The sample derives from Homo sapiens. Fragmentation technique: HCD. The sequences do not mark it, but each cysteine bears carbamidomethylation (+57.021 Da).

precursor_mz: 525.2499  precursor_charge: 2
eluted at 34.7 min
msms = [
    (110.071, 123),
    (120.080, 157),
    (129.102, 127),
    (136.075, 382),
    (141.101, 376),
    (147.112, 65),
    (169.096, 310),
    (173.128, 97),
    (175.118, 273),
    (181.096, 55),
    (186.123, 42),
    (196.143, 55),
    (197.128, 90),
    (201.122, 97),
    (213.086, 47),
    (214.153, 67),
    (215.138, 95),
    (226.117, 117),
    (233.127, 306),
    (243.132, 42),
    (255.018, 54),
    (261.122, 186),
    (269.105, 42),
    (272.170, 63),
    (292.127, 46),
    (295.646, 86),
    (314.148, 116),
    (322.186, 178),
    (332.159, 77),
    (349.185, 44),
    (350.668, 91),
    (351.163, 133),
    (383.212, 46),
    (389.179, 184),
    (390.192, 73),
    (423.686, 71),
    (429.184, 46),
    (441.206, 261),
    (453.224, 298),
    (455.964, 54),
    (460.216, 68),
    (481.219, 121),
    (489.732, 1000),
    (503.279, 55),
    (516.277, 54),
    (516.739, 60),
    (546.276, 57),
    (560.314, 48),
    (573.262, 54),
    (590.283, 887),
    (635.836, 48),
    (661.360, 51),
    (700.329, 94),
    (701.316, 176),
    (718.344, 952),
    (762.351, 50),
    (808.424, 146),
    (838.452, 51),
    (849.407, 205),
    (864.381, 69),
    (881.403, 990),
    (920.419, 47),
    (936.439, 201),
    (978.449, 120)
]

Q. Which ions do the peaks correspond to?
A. 175.118 [y1 +R], 322.186 [y2 +F], 453.224 [y3 +M], 590.283 [y4 +H], 295.646 [y4(2+)], 718.344 [y5 +Q], 881.403 [y6 +Y], 441.206 [y6(2+)], 978.449 [y7 +P], 489.732 [y7(2+)], 169.096 [b2 +AP], 332.159 [b3 +Y], 460.216 [b4 +Q], 573.262 [y4-17], 701.316 [y5-17], 351.163 [y5-17(2+)], 864.381 [y6-17], 481.219 [y7-17(2+)], 314.148 [b3-18], 141.101 [a2], 516.739 [parent-17(2+)], 233.127 [int PY-28], 261.122 [int PY], 269.105 [int HM], 292.127 [int YQ], 389.179 [int PYQ], 429.184 [int YQH], 110.071 [immonium H], 120.080 [immonium F], 136.075 [immonium Y]

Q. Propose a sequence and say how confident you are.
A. APYQHMFR, almost certain

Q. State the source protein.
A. Inositol 1,4,5-trisphosphate-gated calcium channel ITPR3 (ITPR3, Q14573), residues 547 to 554.

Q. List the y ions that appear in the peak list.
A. y1, y2, y3, y4, y5, y6 and y7.